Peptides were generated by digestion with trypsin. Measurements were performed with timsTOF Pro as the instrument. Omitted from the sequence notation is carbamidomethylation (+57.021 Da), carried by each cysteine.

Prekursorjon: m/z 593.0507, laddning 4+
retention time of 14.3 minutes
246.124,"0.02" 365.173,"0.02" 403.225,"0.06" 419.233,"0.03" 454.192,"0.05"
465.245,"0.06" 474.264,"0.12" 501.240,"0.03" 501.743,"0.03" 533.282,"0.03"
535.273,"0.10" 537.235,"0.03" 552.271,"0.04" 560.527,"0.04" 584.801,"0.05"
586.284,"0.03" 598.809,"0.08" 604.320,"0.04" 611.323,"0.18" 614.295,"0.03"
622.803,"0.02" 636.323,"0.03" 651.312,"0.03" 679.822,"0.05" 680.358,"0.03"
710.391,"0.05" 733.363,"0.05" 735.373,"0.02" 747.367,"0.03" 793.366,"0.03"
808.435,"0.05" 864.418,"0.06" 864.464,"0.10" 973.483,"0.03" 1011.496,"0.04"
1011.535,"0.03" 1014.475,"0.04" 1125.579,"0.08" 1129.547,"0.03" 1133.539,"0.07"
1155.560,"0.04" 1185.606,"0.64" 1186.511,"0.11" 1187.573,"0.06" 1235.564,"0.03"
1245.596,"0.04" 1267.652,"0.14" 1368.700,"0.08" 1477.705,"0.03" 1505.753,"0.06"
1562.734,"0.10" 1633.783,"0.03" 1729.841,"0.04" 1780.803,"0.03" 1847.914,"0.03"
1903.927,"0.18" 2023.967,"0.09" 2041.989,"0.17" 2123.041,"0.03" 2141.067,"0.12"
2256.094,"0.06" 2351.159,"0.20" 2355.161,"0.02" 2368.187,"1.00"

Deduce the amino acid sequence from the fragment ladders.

Neutral precursor mass: 2368.174 Da, from m/z 593.0507 at charge 4+.

y series, read from the C-terminus, starting from water plus a proton (19.018):
y? 403.225: +384.207 = residues left unassigned
y? 474.264: +71.039 = A
y? 611.323: +137.059 = H
y? 710.391: +99.068 = V
y? 864.464: +154.073 = a gap (could be G + P, in either order)
y? 1011.535: +147.071 = F
y? 1125.579: +114.044 = a gap consistent with N, or G + G
y? 1267.652: +142.073 = a gap consistent with A + A
y? 1368.700: +101.048 = T
y? 1505.753: +137.053 = H
y? 1847.914: +342.161 = a gap (could be R + W, in either order)
y? 2041.989: +194.075 = a gap (could be G + H, in either order)
y? 2141.067: +99.078 = V
y? 2256.094: +115.027 = D
From the end of the y ladder to the whole peptide (MH+): 113.09 = L/I

For the b series, read from the N-terminus and start from a proton (1.007):
b? 465.245: +464.238 = residues left unassigned
b? 735.373: +270.128 = a gap (could be N + R, in either order)
b? 864.418: +129.045 = E
b? 1562.734: +698.316 = residues left unassigned

Given the precursor mass, the b ion at 465.245 and the y ion at 2041.989 break bonds that are 137.05 apart: H
Given the precursor mass, the b ion at 465.245 and the y ion at 1847.914 break bonds that are 57.03 apart: G
Given the precursor mass, the b ion at 735.373 and the y ion at 1847.914 break bonds that are 213.10 apart: a gap (could be N + V, in either order)
Given the precursor mass, the b ion at 1562.734 and the y ion at 864.464 break bonds that are 57.01 apart: G
Given the precursor mass, the b ion at 1562.734 and the y ion at 710.391 break bonds that are 97.06 apart: P

The steps fix LDVHG[213.10]EHT[142.073][114.044]FGPVHA[384.207], where a mass stands for residues that they leave open. Any L could be I.

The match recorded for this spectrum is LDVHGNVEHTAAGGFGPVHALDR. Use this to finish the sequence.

NV accounts for the 213.10 gap (calc. 213.111).
AA accounts for the 142.073 gap (calc. 142.074).
GG accounts for the 114.044 gap (calc. 114.043).
LDR accounts for the 384.207 gap (calc. 384.212).
Calculated mass 2368.167 Da; observed 2368.174 Da.

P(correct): 0.99
Fragment annotation:
  403.23 y3
  465.25 b4
  474.26 y4
  501.24 b9^2
  598.81 y12^2
  611.32 y5
  614.30 b12-NH3^2
  622.80 b12^2
  651.31 b13^2
  679.82 b14^2
  710.39 y6
  735.37 b7
  864.42 b8
  864.46 y8
  1011.54 y9
  1125.58 y11
  1155.56 b11-H2O
  1267.65 y13
  1368.70 y14
  1505.75 y15
  1562.73 b16
  1847.91 y18
  2023.97 y20-H2O
  2041.99 y20
  2123.04 y21-H2O
  2141.07 y21
  2256.09 y22